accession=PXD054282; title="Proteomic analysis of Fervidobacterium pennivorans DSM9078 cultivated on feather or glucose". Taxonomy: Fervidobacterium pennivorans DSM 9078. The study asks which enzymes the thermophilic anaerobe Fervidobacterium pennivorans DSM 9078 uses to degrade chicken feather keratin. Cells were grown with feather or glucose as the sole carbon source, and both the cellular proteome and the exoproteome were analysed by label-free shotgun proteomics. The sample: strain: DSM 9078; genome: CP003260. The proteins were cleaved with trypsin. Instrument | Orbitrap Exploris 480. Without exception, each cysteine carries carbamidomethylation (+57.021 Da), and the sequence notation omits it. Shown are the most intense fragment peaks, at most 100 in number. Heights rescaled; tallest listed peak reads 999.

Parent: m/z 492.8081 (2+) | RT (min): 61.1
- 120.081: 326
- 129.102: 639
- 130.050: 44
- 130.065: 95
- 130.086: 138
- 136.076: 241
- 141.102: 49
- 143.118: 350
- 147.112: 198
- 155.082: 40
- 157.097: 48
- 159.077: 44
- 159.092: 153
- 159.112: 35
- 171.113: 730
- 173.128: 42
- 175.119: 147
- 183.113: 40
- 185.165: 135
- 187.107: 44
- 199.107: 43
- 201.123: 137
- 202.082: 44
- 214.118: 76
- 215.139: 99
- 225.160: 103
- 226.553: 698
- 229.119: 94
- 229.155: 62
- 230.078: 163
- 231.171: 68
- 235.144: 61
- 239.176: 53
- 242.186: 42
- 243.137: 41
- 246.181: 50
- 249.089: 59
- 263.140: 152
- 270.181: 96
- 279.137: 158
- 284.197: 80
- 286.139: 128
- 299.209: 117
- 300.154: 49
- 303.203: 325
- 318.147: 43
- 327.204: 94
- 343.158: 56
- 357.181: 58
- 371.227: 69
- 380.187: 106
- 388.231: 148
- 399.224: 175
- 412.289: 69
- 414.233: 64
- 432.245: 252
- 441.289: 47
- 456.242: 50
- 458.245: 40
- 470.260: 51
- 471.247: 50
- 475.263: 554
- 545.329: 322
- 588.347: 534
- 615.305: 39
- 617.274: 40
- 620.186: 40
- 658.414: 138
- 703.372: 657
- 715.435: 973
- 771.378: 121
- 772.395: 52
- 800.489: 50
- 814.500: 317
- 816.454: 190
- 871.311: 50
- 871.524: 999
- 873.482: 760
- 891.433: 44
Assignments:
m/z 147.112: y1 +K
m/z 246.181: y2 +V
m/z 303.203: y3 +G
m/z 432.245: y4 +E
m/z 545.329: y5 +I
m/z 658.414: y6 +I
m/z 715.435: y7 +G
m/z 814.500: y8 +V
m/z 871.524: y9 +G
m/z 171.113: b2 +IG
m/z 270.181: b3 +V
m/z 327.204: b4 +G
m/z 129.102: y1-18
m/z 130.086: y1-17
m/z 229.155: y2-17
m/z 414.233: y4-18
m/z 143.118: a2
m/z 242.186: a3
m/z 299.209: a4
m/z 214.118: internal GVG
m/z 286.139: internal EGV
m/z 300.154: internal IEG
Leading candidate: IGVGIIEGVK (99%)
Precursor error: +0.1 ppm
Share of listed intensity explained: 45%
Bond coverage: 9 of 9
Observed mass: 983.602 Da
Residues the ladder does not order: none
Another precursor seems to contribute: LGLDLSGGVR, charge 2, m/z 493.79; its peaks: y1 175.119, b3 284.197, y4 388.231, b4 399.224, y5 475.263, y6 588.347, y7 703.372, y8 816.454, y9 873.482